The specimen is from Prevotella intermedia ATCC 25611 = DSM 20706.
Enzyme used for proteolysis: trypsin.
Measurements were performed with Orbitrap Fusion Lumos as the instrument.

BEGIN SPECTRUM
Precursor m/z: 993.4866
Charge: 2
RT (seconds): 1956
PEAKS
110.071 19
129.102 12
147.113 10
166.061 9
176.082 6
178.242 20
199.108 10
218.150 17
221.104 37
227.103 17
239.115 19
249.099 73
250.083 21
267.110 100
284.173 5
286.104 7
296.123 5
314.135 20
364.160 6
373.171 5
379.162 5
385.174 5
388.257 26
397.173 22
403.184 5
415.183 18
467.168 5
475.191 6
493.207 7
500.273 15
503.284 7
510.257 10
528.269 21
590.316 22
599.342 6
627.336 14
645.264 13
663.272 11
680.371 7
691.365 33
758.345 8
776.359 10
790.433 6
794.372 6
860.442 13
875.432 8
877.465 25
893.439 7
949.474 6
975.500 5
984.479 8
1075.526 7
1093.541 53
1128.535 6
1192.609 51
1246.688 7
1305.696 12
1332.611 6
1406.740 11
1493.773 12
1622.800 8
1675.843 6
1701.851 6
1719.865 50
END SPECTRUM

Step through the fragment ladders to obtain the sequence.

Neutral mass 1984.959 Da (precursor m/z 993.4866, 2+).

y ions: C-terminus first, starting mass water plus a proton (19.018):
y1 147.113: +128.095 = K
y2 218.150: +71.037 = A
y4 388.257: +170.107 = maybe A + V, or G + L/I; order not shown
y5 503.284: +115.027 = D
y6 590.316: +87.032 = S
y7 691.365: +101.049 = T
y8 790.433: +99.068 = V
y9 877.465: +87.032 = S
y11 1093.541: +216.076 = maybe D + T, or E + S; order not shown
y12 1192.609: +99.068 = V
y13 1305.696: +113.087 = L/I
y14 1406.740: +101.044 = T
y15 1493.773: +87.033 = S
y17 1719.865: +226.092 = maybe E + P; order not shown
From the final y ion to the full peptide (MH+): 266.10 = maybe E + H; order not shown

b ions read from the N-terminal end; the starting point is a proton (1.007):
b2 267.110: +266.103 = maybe E + H; order not shown
b3 364.160: +97.050 = P
b4 493.207: +129.047 = E
b(n) 794.372: +301.165 = an unresolved gap
b(n) 893.439: +99.067 = V

Partial sequence: <gap 266.103>PESTLV<gap 216.076>SVTSD<gap 170.107>AK. L is written for L/I.

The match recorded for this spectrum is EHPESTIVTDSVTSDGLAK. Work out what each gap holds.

Gap 266.103 -> EH (266.102)
Gap 216.076 -> TD (216.075)
Gap 170.107 -> GL (170.106)
Whole peptide: calculated 1984.959 Da, measured 1984.959.

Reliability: secure
Ions assigned: 110.071 is imm. H | 129.102 is y1-18 | 147.113 is y1 | 199.108 is int. PE-28 | 218.150 is y2 | 227.103 is int. PE | 239.115 is a2 | 249.099 is b2-18 | 267.110 is b2 | 296.123 is int. PES-18 | 314.135 is int. PES | 364.160 is b3 | 373.171 is int. SDGL | 388.257 is y4 | 403.184 is int. VTDS | 415.183 is int. PEST | 475.191 is b4-18 | 493.207 is b4 | 503.284 is y5 | 528.269 is int. PESTI | 590.316 is y6 | 627.336 is int. PESTIV | 663.272 is b6-18 | 691.365 is y7 | 776.359 is b7-18 | 790.433 is y8 | 794.372 is b7 | 860.442 is y17(2+) | 875.432 is b8-18 | 877.465 is y9 | 893.439 is b8 | 984.479 is precursor-18(2+) | 1075.526 is y11-18 | 1093.541 is y11 | 1192.609 is y12 | 1305.696 is y13 | 1406.740 is y14 | 1493.773 is y15 | 1701.851 is y17-18 | 1719.865 is y17